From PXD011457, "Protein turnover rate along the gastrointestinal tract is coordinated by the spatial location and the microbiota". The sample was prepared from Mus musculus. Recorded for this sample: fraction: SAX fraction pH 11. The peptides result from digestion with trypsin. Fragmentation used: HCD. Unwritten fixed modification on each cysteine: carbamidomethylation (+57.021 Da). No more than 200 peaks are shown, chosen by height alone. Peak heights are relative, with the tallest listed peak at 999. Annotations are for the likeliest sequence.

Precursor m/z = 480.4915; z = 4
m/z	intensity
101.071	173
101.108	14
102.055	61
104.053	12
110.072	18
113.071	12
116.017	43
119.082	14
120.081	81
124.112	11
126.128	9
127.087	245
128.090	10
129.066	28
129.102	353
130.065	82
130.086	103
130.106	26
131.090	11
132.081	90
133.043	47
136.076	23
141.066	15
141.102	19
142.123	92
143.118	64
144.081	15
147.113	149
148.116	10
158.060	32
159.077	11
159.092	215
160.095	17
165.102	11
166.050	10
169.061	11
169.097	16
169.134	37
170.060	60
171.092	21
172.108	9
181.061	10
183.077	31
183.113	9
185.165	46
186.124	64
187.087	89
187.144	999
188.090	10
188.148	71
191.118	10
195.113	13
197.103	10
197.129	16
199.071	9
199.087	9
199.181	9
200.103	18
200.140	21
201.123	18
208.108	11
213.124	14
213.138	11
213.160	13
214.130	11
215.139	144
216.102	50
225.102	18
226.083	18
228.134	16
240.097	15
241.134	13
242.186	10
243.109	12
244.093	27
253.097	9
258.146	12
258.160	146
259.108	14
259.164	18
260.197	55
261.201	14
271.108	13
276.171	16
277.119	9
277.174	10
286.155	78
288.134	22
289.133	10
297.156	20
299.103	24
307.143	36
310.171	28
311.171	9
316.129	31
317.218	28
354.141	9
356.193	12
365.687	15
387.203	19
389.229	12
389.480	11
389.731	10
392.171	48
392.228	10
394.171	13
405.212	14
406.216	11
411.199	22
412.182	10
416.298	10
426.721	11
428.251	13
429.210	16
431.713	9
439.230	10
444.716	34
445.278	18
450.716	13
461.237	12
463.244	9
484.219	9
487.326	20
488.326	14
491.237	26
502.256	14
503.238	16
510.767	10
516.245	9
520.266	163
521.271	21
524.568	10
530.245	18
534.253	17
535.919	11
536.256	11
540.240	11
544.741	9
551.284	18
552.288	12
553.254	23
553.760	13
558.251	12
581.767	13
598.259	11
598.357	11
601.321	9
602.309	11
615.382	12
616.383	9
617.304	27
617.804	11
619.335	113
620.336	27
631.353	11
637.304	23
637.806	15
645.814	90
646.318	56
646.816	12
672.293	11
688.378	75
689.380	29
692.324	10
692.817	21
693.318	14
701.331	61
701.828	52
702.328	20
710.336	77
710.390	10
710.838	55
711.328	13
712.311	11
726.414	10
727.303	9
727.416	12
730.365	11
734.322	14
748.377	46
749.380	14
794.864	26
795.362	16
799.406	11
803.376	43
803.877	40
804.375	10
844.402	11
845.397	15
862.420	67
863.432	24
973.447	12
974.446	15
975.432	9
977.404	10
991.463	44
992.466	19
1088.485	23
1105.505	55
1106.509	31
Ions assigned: 147.113 -> y1+ | 307.143 -> y2+ | 463.244 -> y3+ | 520.266 -> y4+ | 619.335 -> y5+ | 310.171 -> y5++ | 748.377 -> y6+ | 862.420 -> y7+ | 431.713 -> y7++ | 991.463 -> y8+ | 1105.505 -> y9+ | 553.254 -> y9++ | 617.304 -> y10++ | 645.814 -> y11++ | 710.336 -> y12++ | 803.376 -> y13++ | 535.919 -> y13+++ | 215.139 -> b2+ | 129.102 -> y1-H2O+ | 130.086 -> y1-NH3+ | 289.133 -> y2-H2O+ | 502.256 -> y4-H2O+ | 503.238 -> y4-NH3+ | 602.309 -> y5-NH3+ | 730.365 -> y6-H2O+ | 365.687 -> y6-H2O++ | 844.402 -> y7-H2O+ | 845.397 -> y7-NH3+ | 973.447 -> y8-H2O+ | 1088.485 -> y9-NH3+ | 544.741 -> y9-NH3++ | 637.304 -> y11-NH3++ | 701.331 -> y12-H2O++ | 794.864 -> y13-NH3++ | 197.129 -> b2-H2O+ | 187.144 -> a2+ | 185.165 -> int IV-CO | 186.124 -> int GK | 213.160 -> int IV | 214.130 -> int GR | 226.083 -> int NE-H2O | 244.093 -> int NE | 258.160 -> int VW-CO | 286.155 -> int VW | 288.134 -> int WE-CO | 316.129 -> int WE | 429.210 -> int EGKN | 101.108 -> K immonium | 102.055 -> E immonium | 133.043 -> C(cam) immonium | 159.092 -> W immonium | 130.106 -> y1-H2O+ iso1 | 131.090 -> y1-NH3+ iso1 | 148.116 -> y1+ iso1 | 160.095 -> W immonium iso1 | 188.148 -> a2+ iso1 | 259.164 -> int VW-CO iso1 | 521.271 -> y4+ iso1 | 536.256 -> y13+++ iso1 | 553.760 -> y9++ iso1 | 617.804 -> y10++ iso1 | 620.336 -> y5+ iso1 | 637.806 -> y11-NH3++ iso1 | 646.318 -> y11++ iso1 | 646.816 -> y11++ iso2 | 701.828 -> y12-H2O++ iso1 | 702.328 -> y12-H2O++ iso2 | 710.838 -> y12++ iso1 | 749.380 -> y6+ iso1 | 795.362 -> y13-NH3++ iso1 | 803.877 -> y13++ iso1 | 804.375 -> y13++ iso2 | 992.466 -> y8+ iso1 | 1106.509 -> y9+ iso1
Ranked matches:
* TIVWEGKNENEVGRCK, confident, 99%
Modifications: only the fixed ones; Molecular formula: C81H131N25O27S; Theoretical neutral mass: 1917.9367 Da; Precursor error: +0.1 ppm; Matched intensity: 60%; Backbone bonds with an ion: 14 of 15; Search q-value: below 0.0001; Species: Mus musculus; Measured neutral mass: 1917.937 Da
Probably co-isolated: KFEECQQNIIK, 3+, precursor 479.58. Ions: 260.197 -> y2+ | 276.171 -> b2+ | 405.212 -> b3+ | 487.326 -> y4+ | 534.253 -> b4+ | 615.382 -> y5+